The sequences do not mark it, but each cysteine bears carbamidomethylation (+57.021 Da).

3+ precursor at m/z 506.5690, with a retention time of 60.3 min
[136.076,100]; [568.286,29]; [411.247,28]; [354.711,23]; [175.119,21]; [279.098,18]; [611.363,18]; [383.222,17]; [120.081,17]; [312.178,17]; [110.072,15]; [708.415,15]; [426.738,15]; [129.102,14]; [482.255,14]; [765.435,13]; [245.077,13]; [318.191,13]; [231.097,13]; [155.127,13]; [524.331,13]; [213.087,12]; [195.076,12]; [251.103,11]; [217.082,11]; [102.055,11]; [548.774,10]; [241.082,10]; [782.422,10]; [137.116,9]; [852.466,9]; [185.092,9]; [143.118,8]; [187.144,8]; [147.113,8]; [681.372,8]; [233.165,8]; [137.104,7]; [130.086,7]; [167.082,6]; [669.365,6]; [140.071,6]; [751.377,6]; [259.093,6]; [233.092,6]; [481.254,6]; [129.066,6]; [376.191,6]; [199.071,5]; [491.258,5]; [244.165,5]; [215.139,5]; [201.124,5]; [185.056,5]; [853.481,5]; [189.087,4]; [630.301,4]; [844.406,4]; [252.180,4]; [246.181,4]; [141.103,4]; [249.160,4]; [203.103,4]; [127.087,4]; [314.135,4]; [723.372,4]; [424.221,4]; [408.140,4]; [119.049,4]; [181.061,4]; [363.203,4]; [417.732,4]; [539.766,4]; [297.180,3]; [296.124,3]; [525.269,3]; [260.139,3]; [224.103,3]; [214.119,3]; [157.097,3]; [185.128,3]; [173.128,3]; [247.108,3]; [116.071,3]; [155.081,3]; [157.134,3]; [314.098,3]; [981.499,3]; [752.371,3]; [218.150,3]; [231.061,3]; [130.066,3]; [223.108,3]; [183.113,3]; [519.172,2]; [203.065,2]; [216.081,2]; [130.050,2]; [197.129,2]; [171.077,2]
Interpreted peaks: 102.055 a1; 110.072 immonium H; 127.087 internal GP-CO; 136.076 immonium Y; 155.081 internal GP; 157.097 internal PS-CO; 167.082 internal PS-H2O; 173.128 internal SI-CO; 175.119 y1; 183.113 internal SI-H2O; 185.092 internal PS; 189.087 internal ES-CO; 199.071 internal ES-H2O; 201.124 internal SI; 217.082 internal ES; 231.097 a2; 241.082 b2-H2O; 245.077 internal DE; 251.103 internal YD-CO; 259.093 b2; 279.098 internal YD; 297.180 y5-H2O(2+); 312.178 y2; 354.711 y6(2+); 383.222 y7(2+); 408.140 internal EYD; 411.247 y3; 417.732 y8-H2O(2+); 426.738 y8(2+); 482.255 y9-H2O(2+); 491.258 y9(2+); 519.172 b4-H2O; 524.331 y4; 539.766 y10-H2O(2+); 548.774 y10(2+); 611.363 y5; 630.301 y11(2+); 708.415 y6; 765.435 y7; 852.466 y8
Call: Q[Deamidated]EYDESGPSIVHR
Estimated confidence: almost certain
Other candidates: none found
Modifications: deamidation on Q1
Chemical formula: C64H96N18O25
Error: +3.8 ppm
Matched intensity: 59%
Bond coverage: 11 of 12

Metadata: Sample source (organism): Homo sapiens. Sample details: material: formalin-fixed paraffin-embedded tumor tissue; clinical group: diffuse large B-cell lymphoma; mixed: patient tumor and super-SILAC cell line standard; extract: tryptic peptides, strong anion exchange fractionation. Proteolysis: trypsin. Fragment ions were generated by HCD.